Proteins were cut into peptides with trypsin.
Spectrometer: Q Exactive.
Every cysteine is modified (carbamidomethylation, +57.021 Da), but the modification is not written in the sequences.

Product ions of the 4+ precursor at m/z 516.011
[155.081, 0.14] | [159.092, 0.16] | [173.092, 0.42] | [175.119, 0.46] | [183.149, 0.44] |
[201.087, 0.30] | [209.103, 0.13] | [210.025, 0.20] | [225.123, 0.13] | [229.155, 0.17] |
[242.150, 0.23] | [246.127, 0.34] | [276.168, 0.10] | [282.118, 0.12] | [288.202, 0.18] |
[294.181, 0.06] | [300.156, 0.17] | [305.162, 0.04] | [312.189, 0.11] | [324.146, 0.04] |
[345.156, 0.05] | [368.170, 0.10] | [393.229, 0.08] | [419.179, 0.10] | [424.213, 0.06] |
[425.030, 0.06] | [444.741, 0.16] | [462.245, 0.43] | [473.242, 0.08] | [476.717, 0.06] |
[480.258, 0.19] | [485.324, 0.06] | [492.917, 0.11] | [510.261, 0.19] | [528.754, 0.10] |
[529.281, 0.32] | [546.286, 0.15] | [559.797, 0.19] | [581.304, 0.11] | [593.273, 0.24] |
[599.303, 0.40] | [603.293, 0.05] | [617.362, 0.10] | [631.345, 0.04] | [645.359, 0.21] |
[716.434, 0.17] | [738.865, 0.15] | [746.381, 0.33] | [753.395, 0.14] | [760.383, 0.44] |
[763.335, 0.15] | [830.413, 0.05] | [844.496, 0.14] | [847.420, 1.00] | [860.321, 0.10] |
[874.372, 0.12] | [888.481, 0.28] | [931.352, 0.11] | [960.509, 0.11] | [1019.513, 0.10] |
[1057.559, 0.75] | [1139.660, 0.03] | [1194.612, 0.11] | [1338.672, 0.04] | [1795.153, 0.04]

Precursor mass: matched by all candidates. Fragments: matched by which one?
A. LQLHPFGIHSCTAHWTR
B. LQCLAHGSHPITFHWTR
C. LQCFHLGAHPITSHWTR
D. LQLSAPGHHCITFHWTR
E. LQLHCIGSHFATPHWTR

The peptide is LQCLAHGSHPITFHWTR (B). The b and y ion matches total 6 for A, 14 for B, 7 for C, 10 for D and 6 for E.

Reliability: 0.99
Labelled peaks: 159.09 [Imm-W], 175.12 [y1], 209.10 [int AH], 225.12 [b2-NH3], 242.15 [b2], 276.17 [y2], 282.12 [int HGS], 294.18 [int PIT-H2O], 300.16 [y4++], 312.19 [int PIT], 324.15 [int HW], 345.16 [int CLA], 419.18 [int HGSH], 424.21 [y6++], 462.25 [y3], 529.28 [y8++], 599.30 [y4], 746.38 [y5], 847.42 [y6], 960.51 [y7], 1057.56 [y8], 1194.61 [y9], 1338.67 [y11]